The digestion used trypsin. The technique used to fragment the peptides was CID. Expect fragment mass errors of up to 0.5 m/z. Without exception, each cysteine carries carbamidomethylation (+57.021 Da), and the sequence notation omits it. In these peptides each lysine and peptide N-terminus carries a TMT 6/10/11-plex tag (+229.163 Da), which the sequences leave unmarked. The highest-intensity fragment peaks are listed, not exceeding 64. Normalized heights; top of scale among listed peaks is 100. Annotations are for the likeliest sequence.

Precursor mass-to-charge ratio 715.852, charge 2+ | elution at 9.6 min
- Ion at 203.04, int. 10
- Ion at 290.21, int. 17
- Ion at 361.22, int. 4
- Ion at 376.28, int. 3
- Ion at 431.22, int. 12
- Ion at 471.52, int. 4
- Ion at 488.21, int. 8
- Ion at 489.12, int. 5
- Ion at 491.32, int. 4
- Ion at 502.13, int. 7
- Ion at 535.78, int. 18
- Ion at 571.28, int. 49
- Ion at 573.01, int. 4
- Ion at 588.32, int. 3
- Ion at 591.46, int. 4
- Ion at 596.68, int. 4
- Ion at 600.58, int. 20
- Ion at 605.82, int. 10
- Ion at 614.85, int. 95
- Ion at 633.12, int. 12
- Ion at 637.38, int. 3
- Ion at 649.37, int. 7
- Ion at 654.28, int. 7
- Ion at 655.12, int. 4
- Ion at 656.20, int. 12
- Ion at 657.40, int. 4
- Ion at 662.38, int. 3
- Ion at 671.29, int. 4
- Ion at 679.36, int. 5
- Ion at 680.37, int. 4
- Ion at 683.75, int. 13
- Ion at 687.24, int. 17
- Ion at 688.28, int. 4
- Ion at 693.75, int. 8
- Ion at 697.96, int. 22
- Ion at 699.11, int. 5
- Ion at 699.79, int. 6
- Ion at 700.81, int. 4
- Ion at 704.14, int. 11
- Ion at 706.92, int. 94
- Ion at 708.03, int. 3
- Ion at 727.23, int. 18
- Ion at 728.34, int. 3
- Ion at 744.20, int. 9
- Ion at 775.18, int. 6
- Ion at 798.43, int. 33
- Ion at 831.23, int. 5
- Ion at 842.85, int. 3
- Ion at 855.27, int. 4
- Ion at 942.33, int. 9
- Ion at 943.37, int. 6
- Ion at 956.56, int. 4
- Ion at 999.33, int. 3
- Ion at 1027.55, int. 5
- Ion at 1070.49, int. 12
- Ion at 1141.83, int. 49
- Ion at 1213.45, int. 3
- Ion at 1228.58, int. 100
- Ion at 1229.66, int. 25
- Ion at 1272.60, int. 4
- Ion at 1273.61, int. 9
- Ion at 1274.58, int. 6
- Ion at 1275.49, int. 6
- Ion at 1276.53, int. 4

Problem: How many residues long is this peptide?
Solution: The peptide is 14 residues long.

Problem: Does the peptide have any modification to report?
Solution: No modification to report.

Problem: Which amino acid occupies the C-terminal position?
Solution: S (serine).

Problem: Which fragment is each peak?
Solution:
y2 203.04
y3 290.21
y4 361.22
b2 488.21
y8 633.12
b4 656.20
b4 isotope 657.40
y9 704.14
precursor-H2O 2+ 706.92
b5 727.23
b5 isotope 728.34
y10 775.18
b6 798.43
b7 855.27
b8 942.33
b9 999.33
b10 1070.49
b12 1228.58
b12 isotope 1229.66

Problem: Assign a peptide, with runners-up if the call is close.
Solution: EEPAAAGSGAASPS
Probability: 0.99